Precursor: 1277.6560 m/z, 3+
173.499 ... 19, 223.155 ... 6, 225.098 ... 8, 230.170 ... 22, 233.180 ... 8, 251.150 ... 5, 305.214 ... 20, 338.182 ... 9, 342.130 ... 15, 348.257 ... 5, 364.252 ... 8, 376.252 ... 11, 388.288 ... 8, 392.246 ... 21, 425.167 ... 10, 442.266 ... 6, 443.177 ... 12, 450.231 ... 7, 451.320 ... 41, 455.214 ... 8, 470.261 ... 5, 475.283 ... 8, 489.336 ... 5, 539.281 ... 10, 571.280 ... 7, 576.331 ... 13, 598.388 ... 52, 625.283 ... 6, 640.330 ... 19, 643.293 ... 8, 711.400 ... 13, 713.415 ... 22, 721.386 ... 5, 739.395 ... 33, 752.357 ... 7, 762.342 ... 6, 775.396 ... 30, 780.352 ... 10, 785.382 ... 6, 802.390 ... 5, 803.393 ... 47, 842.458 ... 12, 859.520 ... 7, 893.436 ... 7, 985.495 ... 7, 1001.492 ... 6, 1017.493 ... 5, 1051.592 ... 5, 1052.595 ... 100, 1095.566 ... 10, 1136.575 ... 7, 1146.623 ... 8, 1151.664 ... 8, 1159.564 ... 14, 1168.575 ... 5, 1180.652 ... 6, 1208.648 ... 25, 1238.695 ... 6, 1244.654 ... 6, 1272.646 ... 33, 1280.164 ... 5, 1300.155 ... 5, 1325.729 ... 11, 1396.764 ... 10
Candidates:
1) (tmtpro)-SM(ox)TYPTTGIPEDTLSHIGNVASSVPLEDFK(tmtpro)	secure
Modified residues: a TMTpro tag on the N-terminus, oxidation on M2 and a TMTpro tag on K30
Formula: C157[13C]14H270N36[15N]4O56S
Monoisotopic mass: 3829.9581 Da
Error: -3.1 ppm
Share of listed intensity explained: 76%
Protein: 2-oxoglutarate dehydrogenase-like, mitochondrial (Ogdhl, D3ZQD3)
Organism: Rattus norvegicus
Observed mass: 3829.946 Da
Order not fixed by the main ion series: P5-T6, T7-G8, P10-N19, P25-L26
Ions assigned:
173.499 ... 19 [unknown], 223.155 ... 6 [int(HI-CO)], 225.098 ... 8 [int(SH)], 230.170 ... 22 [unknown], 233.180 ... 8 [unknown], 251.150 ... 5 [int(HI)], 305.214 ... 20 [tag ion], 338.182 ... 9 [int(LSH)], 342.130 ... 15 [int(PED)], 348.257 ... 5 [unknown], 364.252 ... 8 [a1], 376.252 ... 11 [unknown], 388.288 ... 8 [unknown], 392.246 ... 21 [b1], 425.167 ... 10 [unknown], 442.266 ... 6 [unknown], 443.177 ... 12 [int(PEDT)], 450.231 ... 7 [unknown], 451.320 ... 41 [y1], 455.214 ... 8 [int(IPED)], 470.261 ... 5 [int(PTTGI)], 475.283 ... 8 [b2-CH4SO], 489.336 ... 5 [unknown], 539.281 ... 10 [b2], 571.280 ... 7 [unknown], 576.331 ... 13 [y7++], 598.388 ... 52 [y2], 625.283 ... 6 [unknown], 640.330 ... 19 [b3], 643.293 ... 8 [int(PEDTLS)], 711.400 ... 13 [unknown], 713.415 ... 22 [y3], 721.386 ... 5 [unknown], 739.395 ... 33 [b4-CH4SO], 752.357 ... 7 [unknown], 762.342 ... 6 [unknown], 775.396 ... 30 [a4], 780.352 ... 10 [unknown], 785.382 ... 6 [b4-H2O], 802.390 ... 5 [unknown], 803.393 ... 47 [b4], 842.458 ... 12 [y4], 859.520 ... 7 [unknown], 893.436 ... 7 [unknown], 985.495 ... 7 [unknown], 1001.492 ... 6 [b6], 1017.493 ... 5 [b16-H2O++], 1051.592 ... 5 [unknown], 1052.595 ... 100 [y6], 1095.566 ... 10 [b8-CH4SO], 1136.575 ... 7 [unknown], 1146.623 ... 8 [unknown], 1151.664 ... 8 [y7], 1159.564 ... 14 [b8], 1168.575 ... 5 [b19++], 1180.652 ... 6 [unknown], 1208.648 ... 25 [b9-CH4SO], 1238.695 ... 6 [y8], 1244.654 ... 6 [a9], 1272.646 ... 33 [b9], 1280.164 ... 5 [y21++], 1300.155 ... 5 [unknown], 1325.729 ... 11 [y9], 1396.764 ... 10 [y10]

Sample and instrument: The sample comes from Rattus norvegicus. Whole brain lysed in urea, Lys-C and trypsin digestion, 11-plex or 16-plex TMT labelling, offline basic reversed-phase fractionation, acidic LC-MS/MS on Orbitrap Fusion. Experimental condition: material: whole brain. Protein digestion was performed with trypsin. Fragmentation was carried out by HCD, with Orbitrap Fusion as the instrument.